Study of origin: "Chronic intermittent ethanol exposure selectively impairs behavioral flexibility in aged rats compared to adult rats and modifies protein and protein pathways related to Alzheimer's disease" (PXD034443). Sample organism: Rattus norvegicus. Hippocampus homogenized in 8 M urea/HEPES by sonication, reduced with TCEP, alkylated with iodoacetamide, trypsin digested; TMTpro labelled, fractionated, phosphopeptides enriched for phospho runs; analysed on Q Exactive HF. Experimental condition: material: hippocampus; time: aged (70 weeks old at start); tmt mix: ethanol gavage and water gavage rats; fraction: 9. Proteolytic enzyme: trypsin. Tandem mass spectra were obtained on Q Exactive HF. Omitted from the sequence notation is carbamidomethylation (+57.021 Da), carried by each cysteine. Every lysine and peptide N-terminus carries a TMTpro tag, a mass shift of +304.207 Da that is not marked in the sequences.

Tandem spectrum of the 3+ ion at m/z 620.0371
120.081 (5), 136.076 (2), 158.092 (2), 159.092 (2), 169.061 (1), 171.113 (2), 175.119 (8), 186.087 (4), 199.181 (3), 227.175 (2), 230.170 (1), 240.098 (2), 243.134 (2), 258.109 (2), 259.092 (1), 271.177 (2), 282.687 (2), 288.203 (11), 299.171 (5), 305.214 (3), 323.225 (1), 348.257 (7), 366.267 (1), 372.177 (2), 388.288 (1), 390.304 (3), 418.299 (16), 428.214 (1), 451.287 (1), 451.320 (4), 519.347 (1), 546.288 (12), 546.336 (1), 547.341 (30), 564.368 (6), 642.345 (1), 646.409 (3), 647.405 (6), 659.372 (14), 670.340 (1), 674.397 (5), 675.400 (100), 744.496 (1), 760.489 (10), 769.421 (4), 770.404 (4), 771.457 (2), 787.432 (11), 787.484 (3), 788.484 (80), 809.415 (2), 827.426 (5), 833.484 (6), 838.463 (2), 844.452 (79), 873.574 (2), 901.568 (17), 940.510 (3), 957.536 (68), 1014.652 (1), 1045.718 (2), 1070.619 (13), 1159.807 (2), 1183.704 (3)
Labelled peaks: [(675.400, "b3"), (788.484, "b4"), (844.452, "y7"), (957.536, "y8"), (547.341, "b2"), (901.568, "b5"), (418.299, "b1"), (659.372, "y5"), (1070.619, "y9"), (546.288, "y4"), (288.203, "y2"), (787.432, "y6"), (760.489, "a4"), (175.119, "y1"), (647.405, "a3"), (827.426, "y7-NH3"), (299.171, "internal LGQ"), (186.087, "internal GQ"), (769.421, "y6-H2O"), (770.404, "y6-NH3"), (940.510, "y8-NH3"), (305.214, "intact tag"), (199.181, "internal LI-CO"), (390.304, "a1"), (1183.704, "y10"), (271.177, "y2-NH3"), (158.092, "y1-NH3"), (227.175, "internal LI"), (243.134, "internal LE"), (372.177, "internal LEE"), (258.109, "internal EQ"), (873.574, "a5"), (240.098, "internal EQ-H2O"), (771.457, "b4-NH3"), (171.113, "internal LG"), (519.347, "a2"), (1014.652, "b6"), (259.092, "internal EE"), (428.214, "internal GQLE"), (642.345, "y5-NH3")]
Call: LEQLILGQLEELR 99%
Mods: only the fixed ones
Molecular formula: C77[13C]7H145N19[15N]2O25
Precursor mass error: -0.1 ppm
Cleavages seen: 11 of 12
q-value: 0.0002
Precursor neutral mass: 1857.089 Da